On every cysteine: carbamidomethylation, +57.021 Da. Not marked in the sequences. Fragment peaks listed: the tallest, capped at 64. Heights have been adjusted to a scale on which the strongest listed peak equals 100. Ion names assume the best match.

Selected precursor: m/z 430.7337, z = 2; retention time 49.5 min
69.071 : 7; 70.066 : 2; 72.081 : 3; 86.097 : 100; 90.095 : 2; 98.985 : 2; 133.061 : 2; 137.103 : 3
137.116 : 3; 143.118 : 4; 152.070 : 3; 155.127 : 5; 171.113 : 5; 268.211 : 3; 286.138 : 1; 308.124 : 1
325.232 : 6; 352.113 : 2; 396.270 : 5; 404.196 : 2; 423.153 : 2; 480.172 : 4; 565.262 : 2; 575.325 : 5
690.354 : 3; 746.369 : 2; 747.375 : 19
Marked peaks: {"575.325": "y4", "690.354": "y5", "747.375": "y6", "171.113": "b2", "286.138": "b3", "143.118": "a2", "86.097": "immonium L/I"}
Best match: IGDKNWK, probability 0.75
Measured neutral mass: 859.453 Da

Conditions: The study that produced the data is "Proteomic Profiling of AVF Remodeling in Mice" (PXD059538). Species: Mus musculus. Experimental condition: material: inferior vena cava tissue; time: postoperative day 7. Proteins were digested with trypsin. These spectra were measured on Q Exactive HF.